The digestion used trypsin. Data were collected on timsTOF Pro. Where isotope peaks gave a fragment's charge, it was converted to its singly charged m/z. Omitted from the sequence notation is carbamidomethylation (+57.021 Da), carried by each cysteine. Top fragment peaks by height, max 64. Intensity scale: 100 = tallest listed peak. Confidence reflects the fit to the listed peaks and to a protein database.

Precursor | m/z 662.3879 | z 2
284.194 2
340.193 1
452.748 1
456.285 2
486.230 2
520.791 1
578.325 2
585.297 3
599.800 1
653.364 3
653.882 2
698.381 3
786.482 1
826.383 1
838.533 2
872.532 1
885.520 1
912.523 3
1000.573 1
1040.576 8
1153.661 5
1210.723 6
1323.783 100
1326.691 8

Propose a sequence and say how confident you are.
- GIIQK(hib)IVDSHK: very likely, 90%

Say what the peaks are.
* 1040.576 = y8
* 1153.661 = y9
* 698.381 = y6
* 585.297 = y5
* 912.523 = y7
* 653.882 = parent-NH3 2+
* 486.230 = y4
* 838.533 = b7
* 284.194 = b3
* 520.791 = y8 2+

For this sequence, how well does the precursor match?
+4.1 ppm, based on a calculated m/z of 662.3852.

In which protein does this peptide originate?
Focal adhesion kinase 1 (Ptk2, P34152), residues 66 to 76.

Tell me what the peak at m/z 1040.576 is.
It is y8 at m/z 1040.576: the last 8 residues (QKIVDSHK), charge 1+.

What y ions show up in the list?
y4, y5, y6, y7, y8 and y9.